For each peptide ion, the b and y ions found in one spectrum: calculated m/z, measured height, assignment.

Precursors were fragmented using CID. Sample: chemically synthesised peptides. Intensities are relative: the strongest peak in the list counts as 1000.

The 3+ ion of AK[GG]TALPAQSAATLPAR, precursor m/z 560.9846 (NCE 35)
175.119, 40 (y1)
243.637, 10 (b4++)
246.156, 10 (y2)
279.174, 10 (y5++)
314.182, 90 (b2)
314.692, 40 (y6++)
343.209, 930 (y3)
348.706, 60 (b6++)
350.211, 10 (y7++)
384.224, 190 (b7++)
393.727, 40 (y8++)
415.230, 90 (b3)
448.253, 230 (b8++)
456.293, 450 (y4)
457.756, 160 (y9++)
486.267, 50 (b4)
491.769, 280 (b9++)
493.275, 40 (y10++)
527.288, 1000 (b10++)
541.801, 350 (y11++)
557.341, 120 (y5)
598.343, 40 (y12++)
599.351, 710 (b5)
613.330, 550 (b12++)
628.378, 930 (y6)
633.862, 60 (y13++)
669.872, 920 (b13++)
684.386, 60 (y14++)
696.404, 10 (b6)
699.415, 240 (y7)
718.399, 20 (b14++)
753.917, 80 (b15++)
767.441, 130 (b7)
786.447, 130 (y8)
895.500, 80 (b8)
914.505, 20 (y9)
982.532, 30 (b9)
1053.569, 20 (b10)

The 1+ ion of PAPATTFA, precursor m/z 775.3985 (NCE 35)
237.123, 10 (y2)
337.187, 40 (b4)
438.235, 80 (b5)
539.282, 140 (b6)
607.309, 1000 (y6)
678.346, 30 (y7)
686.351, 230 (b7)

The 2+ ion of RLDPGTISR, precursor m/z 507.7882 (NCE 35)
175.119, 20 (y1)
270.192, 20 (b2)
385.219, 910 (b3)
630.357, 1000 (y6)
640.341, 10 (b6)
745.384, 10 (y7)
753.425, 20 (b7)
840.457, 20 (b8)
858.468, 10 (y8)

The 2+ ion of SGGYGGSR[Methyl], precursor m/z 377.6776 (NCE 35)
145.061, 110 (b2)
189.135, 40 (y1)
202.082, 90 (b3)
276.167, 70 (y2)
277.140, 40 (y5++)
305.651, 240 (y6++)
333.188, 160 (y3)
334.162, 70 (y7++)
365.146, 370 (b4)
390.210, 1000 (y4)
422.167, 60 (b5)
479.188, 10 (b6)
553.273, 160 (y5)
566.221, 10 (b7)
610.294, 260 (y6)
667.316, 20 (y7)

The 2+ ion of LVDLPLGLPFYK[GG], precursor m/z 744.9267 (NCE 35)
261.156, 80 (y1)
328.187, 170 (b3)
424.219, 130 (y2)
441.271, 90 (b4)
524.795, 30 (y8++)
538.324, 20 (b5)
571.287, 20 (y3)
581.337, 10 (y9++)
638.850, 20 (y10++)
651.408, 60 (b6)
668.340, 1000 (y4)
688.385, 10 (y11++)
708.429, 50 (b7)
781.424, 50 (y5)
821.513, 450 (b8)
838.446, 120 (y6)
951.530, 20 (y7)
1048.583, 520 (y8)
1065.634, 90 (b10)
1161.667, 50 (y9)
1228.698, 100 (b11)
1276.694, 110 (y10)

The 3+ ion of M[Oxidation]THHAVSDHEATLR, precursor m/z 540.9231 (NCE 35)
175.119, 40 (y1)
249.090, 60 (b2)
288.203, 20 (y2)
347.160, 20 (b6++)
363.698, 760 (y6++)
386.149, 60 (b3)
389.251, 120 (y3)
390.677, 40 (b7++)
421.212, 80 (y7++)
448.190, 100 (b8++)
460.288, 660 (y4)
464.728, 300 (y8++)
514.262, 1000 (y9++)
516.719, 160 (b9++)
523.208, 160 (b4)
549.781, 280 (y10++)
581.241, 280 (b10++)
589.330, 680 (y5)
594.245, 80 (b5)
616.759, 120 (b11++)
618.310, 580 (y11++)
667.283, 40 (b12++)
686.839, 480 (y12++)
693.314, 140 (b6)
723.825, 40 (b13++)
726.389, 140 (y6)
737.363, 80 (y13++)
841.416, 40 (y7)
895.373, 300 (b8)
928.448, 120 (y8)
1027.517, 60 (y9)
1098.554, 40 (y10)